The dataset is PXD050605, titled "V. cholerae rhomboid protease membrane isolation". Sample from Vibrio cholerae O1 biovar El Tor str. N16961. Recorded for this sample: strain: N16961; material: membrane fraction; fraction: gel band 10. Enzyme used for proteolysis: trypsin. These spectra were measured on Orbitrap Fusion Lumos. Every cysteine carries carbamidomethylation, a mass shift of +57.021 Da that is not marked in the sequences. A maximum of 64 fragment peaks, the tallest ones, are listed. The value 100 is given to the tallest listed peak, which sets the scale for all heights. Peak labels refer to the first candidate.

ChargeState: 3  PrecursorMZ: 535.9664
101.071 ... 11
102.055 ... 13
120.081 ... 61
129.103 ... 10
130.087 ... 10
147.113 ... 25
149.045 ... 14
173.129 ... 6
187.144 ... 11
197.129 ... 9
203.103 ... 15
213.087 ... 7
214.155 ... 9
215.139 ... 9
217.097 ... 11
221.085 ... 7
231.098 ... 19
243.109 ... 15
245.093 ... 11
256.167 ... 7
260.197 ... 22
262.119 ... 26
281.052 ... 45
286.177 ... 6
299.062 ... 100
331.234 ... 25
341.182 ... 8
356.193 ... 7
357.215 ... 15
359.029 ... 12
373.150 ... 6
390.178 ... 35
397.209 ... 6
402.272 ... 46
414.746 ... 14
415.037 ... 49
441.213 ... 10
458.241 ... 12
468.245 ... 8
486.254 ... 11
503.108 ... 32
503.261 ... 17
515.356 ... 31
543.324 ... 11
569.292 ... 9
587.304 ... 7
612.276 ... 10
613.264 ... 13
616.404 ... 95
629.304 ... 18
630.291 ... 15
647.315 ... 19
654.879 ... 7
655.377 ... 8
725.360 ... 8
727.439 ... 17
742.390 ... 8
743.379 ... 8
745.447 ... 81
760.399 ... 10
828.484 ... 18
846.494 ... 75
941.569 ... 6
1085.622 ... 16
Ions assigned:
147.113  y1
260.197  y2
331.234  y3
402.272  y4
515.356  y5
616.404  y6
745.447  y7
846.494  y8
262.119  b2
390.178  b3
503.261  b4
647.315  b6
760.399  b7
129.103  y1-H2O
130.087  y1-NH3
727.439  y7-H2O
828.484  y8-H2O
414.746  y8-H2O 2+
941.569  y9-H2O
1085.622  y11-H2O
245.093  b2-NH3
373.150  b3-NH3
629.304  b6-H2O
630.291  b6-NH3
742.390  b7-H2O
743.379  b7-NH3
187.144  LT-CO internal
197.129  LT-H2O internal
203.103  TE-CO internal
213.087  TE-H2O internal
215.139  LT internal
231.098  TE internal
243.109  NQ internal
256.167  LAA internal
286.177  TLA internal
356.193  NQI internal
357.215  TLAA internal
101.071  immonium Q
102.055  immonium E
120.081  immonium F
Best candidate: FNQIGSLTETLAAIK
Chance of being right: 99%
Modified residues: none | Elemental formula: C72H120N18O23 | Error: -0.0 ppm | Backbone bonds with an ion: 12 of 14 | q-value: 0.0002 | Taxon: Vibrio cholerae